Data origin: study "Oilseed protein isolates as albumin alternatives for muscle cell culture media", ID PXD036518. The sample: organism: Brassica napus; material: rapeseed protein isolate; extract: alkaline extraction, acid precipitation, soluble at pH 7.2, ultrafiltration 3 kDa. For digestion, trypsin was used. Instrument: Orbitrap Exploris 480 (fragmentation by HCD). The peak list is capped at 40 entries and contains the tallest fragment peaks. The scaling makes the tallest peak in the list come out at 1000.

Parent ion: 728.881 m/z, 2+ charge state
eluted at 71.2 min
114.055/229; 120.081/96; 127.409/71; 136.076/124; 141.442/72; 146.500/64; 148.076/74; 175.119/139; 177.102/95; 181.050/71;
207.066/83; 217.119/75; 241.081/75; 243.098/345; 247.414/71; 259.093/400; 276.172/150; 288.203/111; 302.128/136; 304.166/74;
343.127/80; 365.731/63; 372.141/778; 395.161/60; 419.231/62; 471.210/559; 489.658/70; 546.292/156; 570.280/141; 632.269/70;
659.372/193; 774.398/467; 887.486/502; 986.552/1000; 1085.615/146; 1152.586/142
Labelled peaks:
| m/z | ion |
|---|---|
| 175.12 | y1 |
| 288.20 | y2 |
| 546.29 | y4 |
| 659.37 | y5 |
| 774.40 | y6 |
| 887.49 | y7 |
| 986.55 | y8 |
| 1085.62 | y9 |
| 114.06 | b1 |
| 243.10 | b2 |
| 372.14 | b3 |
| 471.21 | b4 |
| 570.28 | b5 |
| 241.08 | internal-EE-H2O |
| 259.09 | internal-EE |
Possible sequences:
1. (ac)-AEEVVLDLEELR: high, 99%
Chemical formula: C63H105N15O24; Theoretical neutral mass: 1455.7457 Da; Matched intensity: 74%; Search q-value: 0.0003; Measured neutral mass: 1455.747 Da; Residues whose order the peaks leave open: none